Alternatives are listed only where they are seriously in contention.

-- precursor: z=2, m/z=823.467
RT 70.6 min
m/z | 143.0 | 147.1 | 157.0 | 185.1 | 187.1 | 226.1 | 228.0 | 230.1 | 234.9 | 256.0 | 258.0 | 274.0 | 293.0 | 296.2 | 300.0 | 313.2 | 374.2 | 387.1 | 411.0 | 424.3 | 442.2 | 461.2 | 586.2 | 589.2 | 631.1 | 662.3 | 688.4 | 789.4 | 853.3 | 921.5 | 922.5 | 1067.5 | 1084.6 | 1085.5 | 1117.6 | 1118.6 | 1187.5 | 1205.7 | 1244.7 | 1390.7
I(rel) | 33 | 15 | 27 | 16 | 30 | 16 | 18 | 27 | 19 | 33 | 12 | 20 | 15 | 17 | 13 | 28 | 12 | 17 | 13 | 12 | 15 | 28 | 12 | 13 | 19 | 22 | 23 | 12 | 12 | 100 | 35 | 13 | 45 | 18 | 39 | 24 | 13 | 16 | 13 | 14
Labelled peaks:
ion	m/z
b(1)	143.0
y(1)	147.1
a(2)	228.0
b(2)	256.0
b(3)	313.2
y(3)	374.2
b(4)	442.2
y(8)++	461.2
y(8)	921.5
y(8) 13C	922.5
y(10)	1117.6
y(10) 13C	1118.6
y(11)-NH3	1187.5
a(12)	1244.7
y(13)	1390.7
Proposed sequence: (+43.01)-VLGESPVPHTVLNLK
Chance of being right: 85%
Alternatives: none found
Modifications: carbamylation on the N-terminus
Calculated mass: 1644.9199 Da
Measured neutral mass: 1644.919 Da

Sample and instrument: Cleaved with trypsin. MS2 fragmentation method: HCD. Fragment masses are of low resolution, good to about 0.5 m/z.